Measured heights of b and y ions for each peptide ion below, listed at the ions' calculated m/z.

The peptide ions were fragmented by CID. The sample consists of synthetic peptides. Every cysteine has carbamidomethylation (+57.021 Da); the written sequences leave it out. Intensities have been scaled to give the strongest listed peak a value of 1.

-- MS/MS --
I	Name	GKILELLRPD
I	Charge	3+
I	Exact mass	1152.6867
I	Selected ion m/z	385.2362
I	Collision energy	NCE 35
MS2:
134.045 : 0.04 = y1
186.124 : 0.08 = b2
194.103 : 0.03 = y3^2
231.098 : 0.17 = y2
250.645 : 0.31 = y4^2
271.171 : 0.29 = b5^2
299.208 : 0.08 = b3
307.187 : 1.00 = y5^2
327.713 : 0.78 = b6^2
371.708 : 0.08 = y6^2
387.199 : 0.01 = y3
412.292 : 0.10 = b4
428.250 : 0.04 = y7^2
462.305 : 0.30 = b8^2
484.792 : 0.03 = y8^2
500.283 : 0.90 = y4
510.832 : 0.03 = b9^2
541.334 : 0.41 = b5
548.840 : 0.01 = y9^2
613.367 : 0.28 = y5
654.419 : 0.19 = b6
742.409 : 0.01 = y6
923.604 : 0.01 = b8

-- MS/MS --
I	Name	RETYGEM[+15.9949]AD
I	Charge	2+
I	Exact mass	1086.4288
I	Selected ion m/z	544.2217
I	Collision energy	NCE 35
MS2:
205.082 : 0.08 = y2
286.151 : 0.05 = b2
304.145 : 0.01 = b5^2
352.117 : 0.10 = y3
368.667 : 0.01 = b6^2
387.199 : 0.07 = b3
442.184 : 0.33 = b7^2
477.703 : 1.00 = b8^2
481.160 : 0.04 = y4
550.262 : 0.04 = b4
607.283 : 0.03 = b5
701.245 : 0.04 = y6
736.326 : 0.13 = b6
802.292 : 0.02 = y7
883.361 : 0.24 = b7
954.399 : 0.06 = b8

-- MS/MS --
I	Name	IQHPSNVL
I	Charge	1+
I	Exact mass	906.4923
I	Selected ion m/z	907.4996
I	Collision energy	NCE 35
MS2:
345.213 : 0.01 = y3
379.209 : 0.21 = b3
432.245 : 0.01 = y4
476.262 : 0.01 = b4
529.298 : 0.37 = y5
563.294 : 0.03 = b5
666.357 : 0.35 = y6
677.337 : 0.13 = b6
776.405 : 1.00 = b7
794.416 : 0.03 = y7

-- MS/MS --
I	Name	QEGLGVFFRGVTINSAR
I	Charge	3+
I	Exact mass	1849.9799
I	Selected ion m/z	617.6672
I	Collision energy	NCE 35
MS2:
175.119 : 0.01 = y1
224.119 : 0.01 = y4^2
246.156 : 0.01 = y2
258.108 : 0.03 = b2
280.661 : 0.01 = y5^2
315.130 : 0.01 = b3
331.185 : 0.02 = y6^2
333.188 : 0.02 = y3
409.230 : 0.01 = y8^2
428.214 : 0.03 = b4
447.231 : 0.08 = y4
485.235 : 0.01 = b5
487.281 : 0.08 = y9^2
546.285 : 0.03 = b10^2
560.315 : 0.21 = y5
560.815 : 0.21 = y10^2
584.304 : 0.04 = b6
595.819 : 0.13 = b11^2
634.349 : 0.62 = y11^2
646.343 : 0.02 = b12^2
661.363 : 0.23 = y6
683.883 : 0.20 = y12^2
702.885 : 0.02 = b13^2
712.394 : 1.00 = y13^2
759.907 : 0.03 = b14^2
760.431 : 0.02 = y7
768.936 : 0.08 = y14^2
797.447 : 0.73 = y15^2
803.423 : 0.06 = b15^2
817.453 : 0.06 = y8
838.941 : 0.03 = b16^2
861.968 : 0.06 = y16^2
878.441 : 0.01 = b8
973.554 : 0.01 = y9
1034.542 : 0.01 = b9
1091.563 : 0.01 = b10
1120.622 : 0.01 = y10
1190.632 : 0.01 = b11
1291.679 : 0.01 = b12

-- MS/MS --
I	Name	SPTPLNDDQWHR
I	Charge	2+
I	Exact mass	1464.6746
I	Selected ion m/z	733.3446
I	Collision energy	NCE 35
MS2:
286.140 : 0.02 = b3
312.178 : 0.04 = y2
383.193 : 0.01 = b4
485.710 : 0.03 = y7^2
496.277 : 0.02 = b5
498.257 : 0.05 = y3
542.252 : 0.04 = y8^2
590.778 : 1.00 = y9^2
610.320 : 0.03 = b6
626.316 : 0.19 = y4
641.302 : 0.41 = y10^2
646.289 : 0.01 = b11^2
689.829 : 0.06 = y11^2
725.346 : 0.08 = b7
741.343 : 0.11 = y5
840.373 : 0.10 = b8
856.370 : 0.08 = y6
968.432 : 0.01 = b9
970.413 : 0.17 = y7
1083.497 : 0.04 = y8
1154.511 : 0.02 = b10
1180.549 : 0.41 = y9
1281.597 : 0.05 = y10
1291.570 : 0.06 = b11
1378.650 : 0.01 = y11

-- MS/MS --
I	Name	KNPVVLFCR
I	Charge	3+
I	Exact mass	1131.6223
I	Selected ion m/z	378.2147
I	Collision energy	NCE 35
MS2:
168.078 : 0.01 = y2^2
175.119 : 0.01 = y1
220.137 : 0.03 = b4^2
241.613 : 0.23 = y3^2
243.145 : 0.01 = b2
269.671 : 0.17 = b5^2
298.155 : 0.68 = y4^2
326.213 : 0.49 = b6^2
335.150 : 0.12 = y2
340.198 : 0.01 = b3
347.689 : 0.08 = y5^2
397.223 : 0.01 = y6^2
399.747 : 0.13 = b7^2
439.266 : 0.32 = b4
445.749 : 0.01 = y7^2
482.218 : 1.00 = y3
502.771 : 0.09 = y8^2
538.335 : 0.83 = b5
595.302 : 0.35 = y4
651.419 : 0.14 = b6
694.370 : 0.05 = y5
798.487 : 0.01 = b7

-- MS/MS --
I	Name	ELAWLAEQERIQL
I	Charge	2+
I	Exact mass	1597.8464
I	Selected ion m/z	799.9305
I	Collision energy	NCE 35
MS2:
243.134 : 0.06 = b2
260.160 : 0.08 = y2
314.171 : 0.03 = b3
373.245 : 0.07 = y3
458.248 : 0.01 = y7^2
493.767 : 0.01 = y8^2
500.250 : 0.08 = b4
529.346 : 0.22 = y4
550.309 : 0.01 = y9^2
613.334 : 0.33 = b5
613.812 : 0.33 = b10^2
643.349 : 0.09 = y10^2
658.388 : 0.19 = y5
670.354 : 0.21 = b11^2
678.867 : 0.14 = y11^2
684.372 : 0.10 = b6
734.383 : 1.00 = b12^2
786.447 : 0.13 = y6
813.414 : 0.06 = b7
915.489 : 0.21 = y7
941.473 : 0.10 = b8
986.527 : 0.41 = y8
1070.515 : 0.15 = b9
1099.611 : 0.21 = y9
1226.616 : 0.27 = b10
1285.690 : 0.06 = y10
1339.700 : 0.59 = b11
1356.727 : 0.02 = y11
1467.759 : 0.01 = b12
1469.811 : 0.01 = y12

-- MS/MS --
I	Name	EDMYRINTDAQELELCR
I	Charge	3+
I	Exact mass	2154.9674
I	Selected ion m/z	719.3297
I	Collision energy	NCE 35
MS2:
245.077 : 0.01 = b2
289.142 : 0.02 = y4^2
335.150 : 0.29 = y2
345.684 : 0.03 = y5^2
348.145 : 0.01 = b5^2
376.117 : 0.03 = b3
410.205 : 0.07 = y6^2
448.234 : 0.68 = y3
474.234 : 0.18 = y7^2
509.753 : 0.12 = y8^2
512.232 : 0.08 = b8^2
567.266 : 0.06 = y9^2
569.745 : 0.07 = b9^2
577.276 : 0.98 = y4
605.264 : 0.18 = b10^2
617.790 : 0.09 = y10^2
669.293 : 0.41 = b11^2
690.360 : 1.00 = y5
695.282 : 0.08 = b5
731.354 : 0.02 = y12^2
733.814 : 0.46 = b12^2
790.357 : 0.57 = b13^2
808.366 : 0.09 = b6
809.404 : 0.10 = y13^2
819.403 : 0.63 = y6
854.878 : 0.39 = b14^2
890.936 : 0.12 = y14^2
911.420 : 0.16 = b15^2
922.409 : 0.10 = b7
947.461 : 0.24 = y7
991.435 : 0.19 = b16^2
1018.499 : 0.11 = y8
1023.456 : 0.06 = b8
1133.526 : 0.05 = y9
1138.483 : 0.07 = b9
1209.521 : 0.09 = b10
1234.573 : 0.02 = y10
1337.579 : 0.03 = b11
1348.616 : 0.01 = y11
1466.622 : 0.03 = b12

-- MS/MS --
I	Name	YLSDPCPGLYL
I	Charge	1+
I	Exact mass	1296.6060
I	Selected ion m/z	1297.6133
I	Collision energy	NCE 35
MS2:
408.249 : 0.01 = y3
465.271 : 0.01 = y4
479.214 : 0.01 = b4
562.324 : 0.51 = y5
576.266 : 0.01 = b5
722.354 : 0.05 = y6
736.297 : 0.29 = b6
819.407 : 0.83 = y7
833.350 : 0.01 = b7
890.371 : 0.16 = b8
934.434 : 0.13 = y8
1003.455 : 0.91 = b9
1021.466 : 0.09 = y9
1134.550 : 0.01 = y10
1166.519 : 1.00 = b10

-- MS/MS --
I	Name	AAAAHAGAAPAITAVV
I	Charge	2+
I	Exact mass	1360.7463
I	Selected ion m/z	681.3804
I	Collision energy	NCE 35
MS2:
214.119 : 0.01 = b3
217.155 : 0.01 = y2
285.156 : 0.01 = b4
288.192 : 0.01 = y3
311.159 : 0.01 = b8^2
346.677 : 0.01 = b9^2
389.239 : 0.02 = y4
395.204 : 0.01 = b10^2
422.215 : 0.01 = b5
430.722 : 0.01 = b11^2
487.264 : 0.02 = b12^2
493.252 : 0.02 = b6
502.324 : 0.01 = y5
537.788 : 0.08 = b13^2
539.306 : 0.01 = y12^2
550.273 : 0.03 = b7
573.307 : 0.45 = b14^2
573.361 : 0.45 = y6
574.825 : 0.01 = y13^2
610.343 : 0.01 = y14^2
621.310 : 0.02 = b8
622.841 : 1.00 = b15^2
670.413 : 0.03 = y7
692.347 : 0.06 = b9
741.451 : 0.01 = y8
789.400 : 0.01 = b10
812.488 : 0.01 = y9
860.437 : 0.02 = b11
869.509 : 0.01 = y10
940.546 : 0.01 = y11
973.521 : 0.08 = b12
1074.569 : 0.02 = b13
1077.605 : 0.01 = y12
1145.606 : 0.05 = b14
1148.642 : 0.01 = y13
1219.679 : 0.01 = y14
1244.675 : 0.01 = b15

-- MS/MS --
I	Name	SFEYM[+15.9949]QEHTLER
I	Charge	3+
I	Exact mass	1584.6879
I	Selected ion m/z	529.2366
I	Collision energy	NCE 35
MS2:
175.119 : 0.01 = y1
209.126 : 0.01 = y3^2
235.108 : 0.12 = b2
304.162 : 0.01 = y2
328.180 : 0.01 = y5^2
364.150 : 0.04 = b3
392.701 : 0.01 = y6^2
417.246 : 0.01 = y3
456.730 : 0.02 = y7^2
518.293 : 0.01 = y4
530.248 : 0.01 = y8^2
585.232 : 0.01 = b9^2
611.780 : 0.41 = y9^2
641.774 : 0.01 = b10^2
655.352 : 0.01 = y5
674.249 : 0.01 = b5
676.301 : 1.00 = y10^2
706.295 : 0.01 = b11^2
749.835 : 0.01 = y11^2
784.395 : 0.01 = y6
802.308 : 0.01 = b6
912.453 : 0.01 = y7
931.350 : 0.01 = b7